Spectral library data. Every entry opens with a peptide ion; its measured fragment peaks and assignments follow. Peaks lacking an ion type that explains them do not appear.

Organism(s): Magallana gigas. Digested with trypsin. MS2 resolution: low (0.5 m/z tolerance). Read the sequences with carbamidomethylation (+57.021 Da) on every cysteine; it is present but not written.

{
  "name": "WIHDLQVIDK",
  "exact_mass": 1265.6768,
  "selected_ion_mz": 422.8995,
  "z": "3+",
  "peak_list": {"333.40": [114, "b5^2"],"375.27": [999, "y3"],"376.34": [121, "y3 M+1"],"397.48": [343, "b6^2"],"446.76": [130, "b7^2"],"474.38": [931, "y4"],"475.48": [243, "y4 M+1"],"484.46": [112, "y8^2"],"540.99": [391, "y9^2"],"552.33": [120, "b4"],"560.94": [182, "b9^2"],"602.44": [221, "y5"],"665.43": [132, "b5"],"793.44": [116, "b6"]}
}
Certainty: 99%

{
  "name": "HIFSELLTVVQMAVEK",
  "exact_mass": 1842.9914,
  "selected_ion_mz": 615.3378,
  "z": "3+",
  "peak_list": {"276.27": [57, "y2"],"375.26": [232, "y3"],"402.86": [57, "y7^2"],"420.99": [67, "b7^2"],"446.33": [140, "y4"],"462.38": [137, "b8-H2O^2"],"471.38": [138, "b8^2"],"502.88": [119, "y9^2"],"511.88": [999, "b9-H2O^2"],"520.69": [159, "b9^2"],"561.43": [63, "b10-H2O^2"],"570.43": [357, "b10^2"],"577.25": [138, "y5"],"578.31": [58, "y5 M+1"],"691.07": [57, "b12-H2O^2"],"700.08": [195, "b12^2"],"705.39": [265, "y6"],"706.35": [96, "y6 M+1"],"726.61": [192, "b13-H2O^2"],"735.61": [378, "b13^2"],"785.06": [141, "b14^2"],"804.43": [497, "y7"],"805.39": [176, "y7 M+1"],"840.47": [116, "b7"],"841.45": [67, "b7 M+1"],"849.62": [117, "b15^2"],"903.43": [72, "y8"],"923.50": [70, "b8-H2O"],"1040.49": [57, "b9"]}
}
Certainty: 99%

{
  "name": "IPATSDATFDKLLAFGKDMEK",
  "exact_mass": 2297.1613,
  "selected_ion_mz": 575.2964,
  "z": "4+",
  "peak_list": {"542.74": [218, "y14-NH3^3 or y14-H2O^3"],"557.19": [85, "a6"],"639.58": [65, "y17^3"],"673.18": [125, "y18^3"],"697.05": [611, "y19^3"],"729.38": [999, "y20^3"]}
}
Certainty: 99%

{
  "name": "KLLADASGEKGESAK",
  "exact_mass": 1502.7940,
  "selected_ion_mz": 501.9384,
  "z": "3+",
  "peak_list": {"305.29": [41, "y3"],"482.39": [266, "y10^2"],"541.26": [61, "b5"],"575.36": [163, "y12^2"],"631.94": [873, "y13^2"],"688.50": [999, "y14^2"]}
}
Certainty: 99%